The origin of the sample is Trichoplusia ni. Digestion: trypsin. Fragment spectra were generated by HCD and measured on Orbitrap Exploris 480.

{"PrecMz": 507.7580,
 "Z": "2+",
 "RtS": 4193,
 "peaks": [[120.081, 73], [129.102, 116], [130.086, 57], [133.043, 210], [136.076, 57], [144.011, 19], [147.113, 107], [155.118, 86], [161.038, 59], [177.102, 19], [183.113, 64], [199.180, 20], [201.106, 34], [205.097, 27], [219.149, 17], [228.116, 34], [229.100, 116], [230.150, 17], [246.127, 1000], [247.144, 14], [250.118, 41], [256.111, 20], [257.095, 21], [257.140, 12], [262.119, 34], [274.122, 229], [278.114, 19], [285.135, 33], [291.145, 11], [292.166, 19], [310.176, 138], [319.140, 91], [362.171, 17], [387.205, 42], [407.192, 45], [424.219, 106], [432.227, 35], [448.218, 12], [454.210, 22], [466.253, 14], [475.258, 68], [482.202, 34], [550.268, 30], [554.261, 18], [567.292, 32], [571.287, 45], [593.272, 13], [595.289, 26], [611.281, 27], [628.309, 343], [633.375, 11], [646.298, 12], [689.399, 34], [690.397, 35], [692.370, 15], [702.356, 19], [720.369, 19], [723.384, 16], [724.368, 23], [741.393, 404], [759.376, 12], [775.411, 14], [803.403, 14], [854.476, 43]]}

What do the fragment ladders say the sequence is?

The precursor at m/z 507.7580 with charge 2+ has a neutral mass of 1013.501 Da.

Series: y; read from: C-terminus; start: water plus a proton (19.018):
y1 147.113: +128.095 = K
y2 310.176: +163.063 = Y
y3 424.219: +114.043 = N
y4 571.287: +147.068 = F
y5 628.309: +57.022 = G
y6 741.393: +113.084 = L/I
y7 854.476: +113.083 = L/I
The last y ion falls 160.03 short of MH+, which corresponds to C(+57.02)

b series, reading in from the N-terminus, initial value a proton (1.007):
b2 274.122: +273.115 = a gap consistent with C(+57.02) + L/I, or S + W
b3 387.205: +113.083 = L/I

The peptide C(cam)LIGFNYK is the match, with a theoretical mass of 1013.500 Da. Caveat: nothing in these steps tells L from I.

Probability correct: 0.99
What each peak is: y_1 = 147.113 | y_2 = 310.176 | y_3 = 424.219 | y_4 = 571.287 | y_5 = 628.309 | y_6 = 741.393 | y_7 = 854.476 | b_2 = 274.122 | b_3 = 387.205 | y_1-H2O = 129.102 | y_1-NH3 = 130.086 | y_2-H2O = 292.166 | y_3-NH3 = 407.192 | y_4-NH3 = 554.261 | y_5-NH3 = 611.281 | y_6-NH3 = 724.368 | b_2-H2O = 256.111 | a_1 = 133.043 | a_2 = 246.127 | GF-CO internal = 177.102 | GF internal = 205.097 | NY-CO internal = 250.118 | FN internal = 262.119 | NY internal = 278.114 | GFN internal = 319.140 | IGFN internal = 432.227 | GFNY internal = 482.202 | immonium F = 120.081 | immonium Y = 136.076